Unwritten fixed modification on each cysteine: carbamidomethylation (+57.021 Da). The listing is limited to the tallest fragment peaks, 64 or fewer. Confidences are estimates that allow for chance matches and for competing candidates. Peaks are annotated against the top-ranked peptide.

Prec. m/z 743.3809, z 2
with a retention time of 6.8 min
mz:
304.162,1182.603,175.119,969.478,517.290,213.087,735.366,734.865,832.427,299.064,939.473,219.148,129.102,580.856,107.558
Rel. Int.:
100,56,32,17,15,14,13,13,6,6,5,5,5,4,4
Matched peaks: y1 +R 175.12 | y2 +E 304.16 | y8 969.48 | b4 517.29 | b8 939.47 | b10 +KD 1182.60 | a2 219.15 | prec-NH3 2+ 734.87 | prec-NH3 2+ isotope 735.37
ID: VFNRHGVEKDER, very likely
Precursor mass error: -0.8 ppm | Matched intensity: 87% | Cleavages seen: 4 of 11 | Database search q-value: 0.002 | Precursor neutral mass: 1484.747 Da

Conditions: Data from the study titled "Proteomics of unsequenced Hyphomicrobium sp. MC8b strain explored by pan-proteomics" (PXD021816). Organism: Hyphomicrobium sp. MC8b. The sample: strain: MC8b; material: cells; medium: mineral minimal medium; time: exponential phase; genome: PRJEB40967. Protease used: trypsin. Spectra from Q Exactive HF.